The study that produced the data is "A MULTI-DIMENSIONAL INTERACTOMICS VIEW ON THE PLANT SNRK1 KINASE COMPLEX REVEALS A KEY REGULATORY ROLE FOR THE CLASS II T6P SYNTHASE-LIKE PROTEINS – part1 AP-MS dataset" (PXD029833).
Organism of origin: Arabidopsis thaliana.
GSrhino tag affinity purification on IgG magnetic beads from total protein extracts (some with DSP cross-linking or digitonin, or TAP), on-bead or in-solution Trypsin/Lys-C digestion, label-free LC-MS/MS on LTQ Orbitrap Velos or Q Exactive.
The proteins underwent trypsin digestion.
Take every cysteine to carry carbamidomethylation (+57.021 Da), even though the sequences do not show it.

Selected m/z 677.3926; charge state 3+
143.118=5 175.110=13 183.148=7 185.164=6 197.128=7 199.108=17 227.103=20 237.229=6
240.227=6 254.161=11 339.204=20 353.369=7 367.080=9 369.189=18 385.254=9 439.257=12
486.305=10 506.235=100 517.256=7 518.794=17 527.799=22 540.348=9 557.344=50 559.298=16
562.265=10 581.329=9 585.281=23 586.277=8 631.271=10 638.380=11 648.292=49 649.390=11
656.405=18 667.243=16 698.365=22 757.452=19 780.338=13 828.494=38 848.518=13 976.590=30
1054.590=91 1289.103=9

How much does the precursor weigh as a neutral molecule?
2029.156 Da = 3 × (m/z − 1.00728).

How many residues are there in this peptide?
Length: 19 residues.

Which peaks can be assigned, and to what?
197.128: int(PV)
199.108: int(EP-CO)
227.103: int(EP)
254.161: y2-H2O
339.204: int(PLQ)
385.254: y3
439.257: int(PVLE)
486.305: y4
518.794: y10-H2O++
527.799: y10++
557.344: y5
638.380: b6
649.390: int(PVLEPL)
656.405: y6
757.452: y7
828.494: y8
848.518: b8
976.590: b9
1054.590: y10

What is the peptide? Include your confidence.
- AKPVLEPLQPEATVATLPR (confident, 99%)